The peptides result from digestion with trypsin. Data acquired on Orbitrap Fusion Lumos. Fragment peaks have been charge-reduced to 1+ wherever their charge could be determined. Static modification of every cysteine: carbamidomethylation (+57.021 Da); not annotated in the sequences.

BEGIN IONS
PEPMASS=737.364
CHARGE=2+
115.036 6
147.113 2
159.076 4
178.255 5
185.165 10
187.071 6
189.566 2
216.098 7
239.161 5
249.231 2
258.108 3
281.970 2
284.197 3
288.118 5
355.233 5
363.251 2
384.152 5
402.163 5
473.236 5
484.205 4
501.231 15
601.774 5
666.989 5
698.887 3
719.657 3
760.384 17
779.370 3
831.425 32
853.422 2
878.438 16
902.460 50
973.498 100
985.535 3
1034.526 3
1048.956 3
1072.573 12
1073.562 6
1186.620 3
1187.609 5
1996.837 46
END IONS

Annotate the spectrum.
[(284.197, "y2"), (355.233, "y3"), (760.384, "y6"), (831.425, "y7"), (902.460, "y8"), (973.498, "y9"), (1072.573, "y10"), (1186.620, "y11"), (187.071, "b2"), (288.118, "b3"), (402.163, "b4"), (501.231, "b5"), (384.152, "b4-H2O"), (484.205, "b5-NH3"), (159.076, "a2"), (473.236, "a5"), (216.098, "TN internal")]

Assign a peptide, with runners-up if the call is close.
DATNVAAAFEEAVR(+10)
Assignment confidence: confident